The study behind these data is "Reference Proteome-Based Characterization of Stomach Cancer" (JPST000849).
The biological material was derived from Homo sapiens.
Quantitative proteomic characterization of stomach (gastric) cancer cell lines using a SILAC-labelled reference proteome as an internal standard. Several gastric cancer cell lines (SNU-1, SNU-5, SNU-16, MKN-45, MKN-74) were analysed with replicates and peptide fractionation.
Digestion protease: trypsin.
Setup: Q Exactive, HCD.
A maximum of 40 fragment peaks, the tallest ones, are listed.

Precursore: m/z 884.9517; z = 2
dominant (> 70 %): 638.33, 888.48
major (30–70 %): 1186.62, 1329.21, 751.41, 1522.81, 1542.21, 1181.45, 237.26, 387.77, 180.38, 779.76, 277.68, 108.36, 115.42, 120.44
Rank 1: LNSHMNALHLGSQANR[+6.0201]
Match probability: 75%
Neutral mass: 1767.889 Da
Peak assignments:
638.33,y6
751.41,y7
888.48,y8
1186.62,y11